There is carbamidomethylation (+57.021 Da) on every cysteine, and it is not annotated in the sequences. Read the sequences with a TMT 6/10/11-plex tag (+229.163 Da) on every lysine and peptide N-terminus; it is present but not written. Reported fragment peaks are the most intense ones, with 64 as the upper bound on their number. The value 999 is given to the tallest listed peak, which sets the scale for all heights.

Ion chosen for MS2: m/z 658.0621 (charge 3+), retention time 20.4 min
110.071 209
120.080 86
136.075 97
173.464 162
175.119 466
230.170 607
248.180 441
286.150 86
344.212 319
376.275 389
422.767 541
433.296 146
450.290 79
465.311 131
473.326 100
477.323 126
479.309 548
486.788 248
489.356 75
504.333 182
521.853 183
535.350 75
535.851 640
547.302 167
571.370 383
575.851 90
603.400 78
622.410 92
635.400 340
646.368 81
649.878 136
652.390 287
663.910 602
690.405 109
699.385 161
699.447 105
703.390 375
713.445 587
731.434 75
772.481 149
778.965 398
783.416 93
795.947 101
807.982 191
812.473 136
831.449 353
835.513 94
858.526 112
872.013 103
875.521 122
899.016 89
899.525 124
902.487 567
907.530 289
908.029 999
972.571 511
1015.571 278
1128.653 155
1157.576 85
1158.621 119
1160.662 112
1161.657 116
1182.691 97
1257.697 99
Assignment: QKELLAQGVMIQR
Chance of being right: 99%
Monoisotopic mass: 1971.1705 Da
Error: -3.1 ppm
Matched intensity: 52%
Bonds covered: 12 of 12
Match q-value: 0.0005
From protein: Eukaryotic translation initiation factor 3 subunit C (NIP1, G0SFL2)
Position in protein: 576-588
Taxon: Chaetomium thermophilum
Observed mass: 1971.164 Da
Order not fixed by the main ion series: none
Labelled peaks: 175.119: y1+, 230.170: cleaved tag, 286.150: y2-NH3+, 422.767: b3++, 479.309: b4++, 535.851: b5++, 547.302: y4+, 571.370: b6++, 635.400: b7++, 646.368: y5+, 652.390: precursor-NH3+++, 663.910: b8++, 703.390: y6+, 713.445: b9++, 778.965: b10++, 807.982: y12++, 831.449: y7+, 835.513: b11++, 902.487: y8+, 1015.571: y9+, 1128.653: y10+, 1257.697: y11+

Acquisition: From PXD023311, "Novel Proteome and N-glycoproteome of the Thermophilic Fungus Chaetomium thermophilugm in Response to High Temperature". Sample: Thermochaetoides thermophila. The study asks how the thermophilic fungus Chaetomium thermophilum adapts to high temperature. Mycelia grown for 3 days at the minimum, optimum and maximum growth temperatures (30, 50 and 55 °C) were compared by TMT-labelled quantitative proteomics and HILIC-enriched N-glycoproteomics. Sample details: strain: CGMCC 3.17990; material: mycelium; medium: CCM medium; time: 3 days growth; temperature: 30, 50 and 55 °C mixed in one TMT set; fraction: 5. For digestion, trypsin was used. The spectra come from Q Exactive Plus, and fragmentation was by HCD.